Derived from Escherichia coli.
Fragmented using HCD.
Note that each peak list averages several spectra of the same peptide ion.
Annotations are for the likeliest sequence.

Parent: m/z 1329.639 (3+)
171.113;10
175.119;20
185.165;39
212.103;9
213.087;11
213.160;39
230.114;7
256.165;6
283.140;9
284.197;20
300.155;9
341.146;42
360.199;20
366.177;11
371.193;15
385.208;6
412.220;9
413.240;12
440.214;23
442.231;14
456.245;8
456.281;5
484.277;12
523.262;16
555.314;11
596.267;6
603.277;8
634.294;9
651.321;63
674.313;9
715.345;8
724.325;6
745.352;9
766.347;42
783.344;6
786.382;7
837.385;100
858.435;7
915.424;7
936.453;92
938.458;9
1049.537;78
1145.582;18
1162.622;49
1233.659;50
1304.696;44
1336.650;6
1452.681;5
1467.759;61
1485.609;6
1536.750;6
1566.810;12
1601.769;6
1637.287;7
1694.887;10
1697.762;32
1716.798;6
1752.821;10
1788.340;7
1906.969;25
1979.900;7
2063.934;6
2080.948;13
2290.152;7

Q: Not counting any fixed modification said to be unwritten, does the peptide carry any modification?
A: Yes. Modification list: carbamidomethylation on C7.

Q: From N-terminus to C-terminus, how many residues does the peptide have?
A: 38 amino acid residues.

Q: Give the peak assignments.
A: {"171.113": "internal VA", "175.119": "y_1", "185.165": "a_2", "212.103": "internal PGG", "213.087": "internal PD", "213.160": "b_2", "230.114": "internal GAT", "256.165": "internal AAL", "283.140": "internal PGGA", "284.197": "b_3", "300.155": "internal VAE", "341.146": "internal PDQ", "360.199": "y_3", "371.193": "internal VAEA", "413.240": "b_4", "440.214": "internal PDQV", "456.281": "a_5", "484.277": "b_5", "523.262": "y_4", "555.314": "b_6", "603.277": "internal PDQVY", "634.294": "y_5-NH3", "651.321": "y_5", "674.313": "internal PDQVYA", "715.345": "b_7", "766.347": "y_6", "786.382": "b_8", "837.385": "y_7", "915.424": "b_9", "936.453": "y_8", "1049.537": "y_9", "1145.582": "y_22²⁺", "1162.622": "y_10", "1233.659": "y_11", "1304.696": "y_12", "1336.650": "y_25²⁺", "1452.681": "b_14", "1467.759": "y_13", "1536.750": "y_29²⁺", "1694.887": "y_15", "1697.762": "b_16", "1716.798": "y_32²⁺", "1906.969": "y_17", "1979.900": "b_20", "2063.934": "b_21-NH3", "2080.948": "b_21", "2290.152": "y_22"}

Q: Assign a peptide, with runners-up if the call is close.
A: IVAEAAC[Carbamidomethyl]AEGETIHNMPGGATPDQVYAALLVADQYGQR (secure, 99%)

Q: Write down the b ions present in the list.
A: b2, b3, b4, b5, b6, b7, b8, b9, b14, b16, b20 and b21.

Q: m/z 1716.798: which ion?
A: At m/z 1716.798: y_32²⁺, corresponding to the last 32 residues (CAEGETIHNMPGGATPDQVYAALLVADQYGQR), charge 2+.